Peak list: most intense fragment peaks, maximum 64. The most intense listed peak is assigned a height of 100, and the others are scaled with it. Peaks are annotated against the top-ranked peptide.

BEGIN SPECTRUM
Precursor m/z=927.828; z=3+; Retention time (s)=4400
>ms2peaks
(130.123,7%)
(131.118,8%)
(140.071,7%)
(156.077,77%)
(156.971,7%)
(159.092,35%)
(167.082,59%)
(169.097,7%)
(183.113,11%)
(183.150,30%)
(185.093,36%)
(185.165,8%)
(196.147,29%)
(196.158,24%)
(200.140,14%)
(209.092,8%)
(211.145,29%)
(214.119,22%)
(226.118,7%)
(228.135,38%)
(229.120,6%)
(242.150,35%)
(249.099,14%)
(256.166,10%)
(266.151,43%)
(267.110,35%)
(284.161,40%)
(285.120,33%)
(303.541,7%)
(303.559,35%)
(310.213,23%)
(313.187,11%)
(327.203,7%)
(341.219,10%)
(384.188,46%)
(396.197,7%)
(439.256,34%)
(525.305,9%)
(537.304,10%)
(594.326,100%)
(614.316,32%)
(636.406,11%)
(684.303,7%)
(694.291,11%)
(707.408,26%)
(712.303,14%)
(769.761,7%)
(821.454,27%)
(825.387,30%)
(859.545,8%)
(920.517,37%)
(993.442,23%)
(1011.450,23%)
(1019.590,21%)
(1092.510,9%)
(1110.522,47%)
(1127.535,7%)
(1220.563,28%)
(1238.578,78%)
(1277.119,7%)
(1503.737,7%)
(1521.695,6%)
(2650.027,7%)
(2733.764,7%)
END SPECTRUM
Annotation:
156.08  y1
159.09  immonium W
167.08  int. PS-H2O
183.15  int. LP-CO
185.09  int. PS
200.14  int. VQ-CO
211.15  int. LP
214.12  int. VN
226.12  int. QP
228.14  int. VQ
229.12  int. EV
242.15  int. LQ
266.15  int. PSV-H2O
267.11  y2-H2O
284.16  int. PSV
285.12  y2
310.21  int. PIV
313.19  int. VVN
327.20  int. QVV
341.22  int. VLQ
384.19  y3
439.26  int. PIVE
525.31  int. PSVLQ
594.33  y5
694.29  b6-H2O
707.41  y6
712.30  b6
821.45  y7
825.39  b7
920.52  y8
993.44  b9-H2O
1011.45  b9
1019.59  y9
1092.51  b10-H2O
1110.52  b10
1220.56  b11-H2O
1238.58  b11
1503.74  b14-H2O
First choice: ETWTGHIGEVQPSVLQVVNLPIVEH
ID confidence: secure, 99%
Matched intensity: 79%
Backbone bonds with an ion: 13 of 24
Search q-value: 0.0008
Protein: Prothrombin (F2, F7BFJ1)
Species: Equus caballus
Observed mass: 2780.462 Da
Cleavage: one end was not made by the enzyme
Residues whose order the peaks leave open: E1-H6, G8-E9, P12-Q16, P21-I22

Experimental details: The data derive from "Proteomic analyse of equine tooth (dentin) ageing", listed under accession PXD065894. The biological material was derived from Equus caballus. Recorded for this sample: material: dentin. Protein cleavage by trypsin. Spectra were acquired on Q Exactive HF.